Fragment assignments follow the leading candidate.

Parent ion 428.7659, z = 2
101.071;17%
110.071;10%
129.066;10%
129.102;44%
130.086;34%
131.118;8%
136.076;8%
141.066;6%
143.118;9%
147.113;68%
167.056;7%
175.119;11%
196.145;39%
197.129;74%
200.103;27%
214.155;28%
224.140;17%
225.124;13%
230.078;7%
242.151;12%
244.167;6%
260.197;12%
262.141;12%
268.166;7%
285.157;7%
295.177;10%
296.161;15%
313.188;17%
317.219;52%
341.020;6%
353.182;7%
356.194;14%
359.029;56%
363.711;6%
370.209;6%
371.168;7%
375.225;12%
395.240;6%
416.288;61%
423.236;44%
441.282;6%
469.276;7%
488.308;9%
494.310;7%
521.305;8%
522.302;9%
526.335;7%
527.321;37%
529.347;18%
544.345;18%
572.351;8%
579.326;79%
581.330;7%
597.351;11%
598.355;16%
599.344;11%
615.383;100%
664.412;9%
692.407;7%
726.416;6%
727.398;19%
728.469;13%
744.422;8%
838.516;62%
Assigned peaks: 147.113 [y1 +K], 260.197 [y2 +I], 317.219 [y3 +G], 416.288 [y4 +V], 544.345 [y5 +Q], 615.383 [y6 +A], 728.469 [y7 +L], 242.151 [b2 +QL], 313.188 [b3 +A], 129.102 [y1-18], 130.086 [y1-17], 527.321 [y5-17], 598.355 [y6-17], 224.140 [b2-18], 225.124 [b2-17], 295.177 [b3-18], 296.161 [b3-17], 423.236 [b4-18], 522.302 [b5-18], 579.326 [b6-18], 692.407 [b7-18], 101.071 [a1], 214.155 [a2], 200.103 [int AQ], 285.157 [int QVG], 356.194 [int AQVG]
Suggested sequence: QLAQVGIK
Match confidence: high
Other candidates: nothing close
Molecular formula: C38H69N11O11
Calculated monoisotopic mass: 855.5178 Da
Explained intensity: 60%
Backbone bonds with an ion: 7 of 7
Observed mass: 855.517 Da
Probably mixed in: IQQLLDK, 2+, precursor 429.26. Ions: 262.141 [y2], 370.209 [b3], 375.225 [y3], 488.308 [y4], 744.422 [y6]

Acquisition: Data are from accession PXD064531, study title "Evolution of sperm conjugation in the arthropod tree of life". Experimental condition: organism: Cuerna striata; material: spermatostyles (pooled from several males); extract: SDS-PAGE gel slice, in-gel tryptic digest; fraction: gel slice 2. Proteins were digested with trypsin. Measurements were performed with Orbitrap Fusion Lumos as the instrument.